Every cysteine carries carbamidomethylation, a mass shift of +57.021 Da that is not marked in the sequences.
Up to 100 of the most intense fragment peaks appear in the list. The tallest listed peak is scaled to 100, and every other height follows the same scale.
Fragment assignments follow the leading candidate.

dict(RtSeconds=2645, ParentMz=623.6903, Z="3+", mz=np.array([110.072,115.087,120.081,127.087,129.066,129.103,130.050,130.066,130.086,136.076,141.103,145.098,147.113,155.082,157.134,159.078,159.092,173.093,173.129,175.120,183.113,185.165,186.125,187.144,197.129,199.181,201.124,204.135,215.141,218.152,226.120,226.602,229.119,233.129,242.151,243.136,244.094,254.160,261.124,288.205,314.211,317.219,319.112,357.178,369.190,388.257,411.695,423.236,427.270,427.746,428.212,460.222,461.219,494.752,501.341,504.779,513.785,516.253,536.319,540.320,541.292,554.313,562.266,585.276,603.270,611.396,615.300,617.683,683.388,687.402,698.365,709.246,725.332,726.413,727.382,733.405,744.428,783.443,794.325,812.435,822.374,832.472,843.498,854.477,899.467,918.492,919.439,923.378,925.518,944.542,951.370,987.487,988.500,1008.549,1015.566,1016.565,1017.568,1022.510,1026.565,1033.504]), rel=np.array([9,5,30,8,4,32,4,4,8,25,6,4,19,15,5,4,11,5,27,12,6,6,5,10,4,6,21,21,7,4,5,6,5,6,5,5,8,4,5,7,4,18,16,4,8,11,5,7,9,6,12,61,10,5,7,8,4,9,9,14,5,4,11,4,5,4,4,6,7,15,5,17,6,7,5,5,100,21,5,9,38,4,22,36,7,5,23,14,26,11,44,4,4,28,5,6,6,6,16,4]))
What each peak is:
147.11  y(1) +K
204.14  y(2) +G
317.22  y(3) +L
388.26  y(4) +A
501.34  y(5) +L
687.40  y(7) +GE
744.43  y(8) +G
843.50  y(9) +V
944.54  y(10) +T
186.13  b(2) +KG
427.27  b(4) +QI
611.40  b(6) +LA
726.41  b(7) +D
783.44  b(8) +G
854.48  b(9) +A
427.75  b(9)^2
925.52  b(10) +A
1026.57  b(11) +T
513.79  b(11)^2
129.10  y(1)-H2O
130.09  y(1)-NH3
1008.55  b(11)-H2O
504.78  b(11)-H2O^2
554.31  b(12)-H2O^2
617.68  parent-H2O^3
242.15  internal-ALG
244.09  internal-ADG
357.18  internal-LADG
Assignment: KGQILADGAATVGGELALGK
Posterior probability: 0.99
Formula: C81H141N23O27 | Monoisotopic mass: 1868.0367 Da | Error: +6.6 ppm | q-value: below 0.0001 | Observed mass: 1868.049 Da

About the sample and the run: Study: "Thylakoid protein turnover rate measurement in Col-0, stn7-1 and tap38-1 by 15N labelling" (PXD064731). The sample material stems from Arabidopsis thaliana. Sample conditions: strain: Col-0; genotype: wild type; treatment: 15N metabolic labelling. Proteins were cut into peptides with trypsin. Instrument: Orbitrap Exploris 240 (fragmentation by HCD).